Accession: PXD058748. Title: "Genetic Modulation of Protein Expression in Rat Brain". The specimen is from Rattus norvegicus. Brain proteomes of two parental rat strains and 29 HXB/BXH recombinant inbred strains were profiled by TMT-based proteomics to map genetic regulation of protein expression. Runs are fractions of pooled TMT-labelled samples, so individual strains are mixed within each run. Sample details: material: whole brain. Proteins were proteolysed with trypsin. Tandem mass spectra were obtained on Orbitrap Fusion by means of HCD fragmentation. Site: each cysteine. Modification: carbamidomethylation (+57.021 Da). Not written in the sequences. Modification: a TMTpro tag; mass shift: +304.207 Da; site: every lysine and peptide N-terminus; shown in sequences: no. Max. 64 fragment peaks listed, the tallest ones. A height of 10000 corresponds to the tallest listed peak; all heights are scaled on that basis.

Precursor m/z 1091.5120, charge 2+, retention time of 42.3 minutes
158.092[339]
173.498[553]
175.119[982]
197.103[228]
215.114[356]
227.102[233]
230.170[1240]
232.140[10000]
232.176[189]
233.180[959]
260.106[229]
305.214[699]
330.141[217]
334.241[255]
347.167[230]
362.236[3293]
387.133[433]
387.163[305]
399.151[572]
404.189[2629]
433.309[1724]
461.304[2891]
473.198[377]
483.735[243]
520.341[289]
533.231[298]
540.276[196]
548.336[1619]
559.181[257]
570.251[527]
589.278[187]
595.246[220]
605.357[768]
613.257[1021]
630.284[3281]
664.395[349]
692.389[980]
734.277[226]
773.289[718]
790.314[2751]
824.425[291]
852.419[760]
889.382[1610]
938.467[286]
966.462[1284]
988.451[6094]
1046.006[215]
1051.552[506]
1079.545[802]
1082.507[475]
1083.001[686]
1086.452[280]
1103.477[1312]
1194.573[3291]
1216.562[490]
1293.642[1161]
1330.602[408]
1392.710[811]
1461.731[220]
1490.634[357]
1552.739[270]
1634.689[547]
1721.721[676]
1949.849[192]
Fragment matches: y1-NH3 158.09; y1 175.12; y2-NH3 215.11; internal-PE 227.10; y2 232.14; internal-VC 260.11; whole tag 305.21; y3-NH3 330.14; a1 334.24; y3 347.17; b1 362.24; internal-CPE 387.13; y4-NH3 387.16; internal-PEGD 399.15; y4 404.19; a2 433.31; b2 461.30; a3 520.34; y5 533.23; b3 548.34; b4 605.36; y6-NH3 613.26; y6 630.28; a5 664.40; b5 692.39; y7-NH3 773.29; y7 790.31; a6 824.43; b6 852.42; y8 889.38; a7 938.47; b7 966.46; y9 988.45; a8 1051.55; b8 1079.55; p-H2O^2+ 1082.51; p-NH3^2+ 1083.00; y10-NH3 1086.45; y10 1103.48; b9 1194.57; y11 1216.56; b10 1293.64; y12 1330.60; b11 1392.71; y13 1490.63; b12 1552.74; y15 1634.69; y16 1721.72
Rank 1: GVSGSCNIDVVCPEGDGR (prob. 99%)
Elemental formula: C81[13C]7H145N25[15N]2O33S2
Monoisotopic mass: 2181.0115 Da
Explained intensity: 91%
Backbone bonds with an ion: 17 of 17
Protein match: Protease 1 (P15636)
Species: Achromobacter lyticus
Stretches of unproven order: none